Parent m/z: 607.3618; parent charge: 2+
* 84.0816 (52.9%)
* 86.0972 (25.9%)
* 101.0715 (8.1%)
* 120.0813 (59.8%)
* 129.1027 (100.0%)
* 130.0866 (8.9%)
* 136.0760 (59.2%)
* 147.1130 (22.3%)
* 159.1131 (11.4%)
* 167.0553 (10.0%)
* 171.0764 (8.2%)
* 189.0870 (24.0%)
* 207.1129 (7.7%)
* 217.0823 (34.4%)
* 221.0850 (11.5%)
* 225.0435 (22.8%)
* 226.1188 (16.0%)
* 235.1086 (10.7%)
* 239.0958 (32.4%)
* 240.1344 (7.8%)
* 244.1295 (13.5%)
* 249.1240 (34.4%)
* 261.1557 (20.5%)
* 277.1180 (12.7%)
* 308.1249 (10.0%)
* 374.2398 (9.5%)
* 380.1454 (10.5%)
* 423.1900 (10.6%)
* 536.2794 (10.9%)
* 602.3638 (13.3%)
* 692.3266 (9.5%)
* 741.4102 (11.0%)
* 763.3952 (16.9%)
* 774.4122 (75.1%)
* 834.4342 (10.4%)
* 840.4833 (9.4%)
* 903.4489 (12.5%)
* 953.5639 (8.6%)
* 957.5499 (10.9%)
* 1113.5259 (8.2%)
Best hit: KQEELLVLNK
Probability correct: 99%
Chemical formula: C54H96N14O17
Precursor error: +1.0 ppm
Explained intensity: 35%
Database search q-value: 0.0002
Protein match: Outer membrane protein TolC (SAMN05444388_101684, A0A1M5H402)
Location: 263-272
Organism: Flavobacterium johnsoniae
Precursor neutral mass: 1212.709 Da
Order not shown by the fragments: K1-L6
Ions assigned:
84.0816,imm. K-NH3
86.0972,imm. L/I
101.0715,imm. Q
129.1027,y_1-H2O
130.0866,y_1-NH3
147.1130,y_1
240.1344,b_2-NH3
244.1295,y_2-NH3
261.1557,y_2
374.2398,y_3
741.4102,b_6
840.4833,b_7
953.5639,b_8

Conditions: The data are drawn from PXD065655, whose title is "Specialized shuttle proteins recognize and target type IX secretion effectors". Source organism: Flavobacterium johnsoniae. enzyme=trypsin. Spectrometer: Q Exactive Plus. These are deconvoluted peaks, so an ion of higher charge, the precursor included, can appear at its 1+ m/z.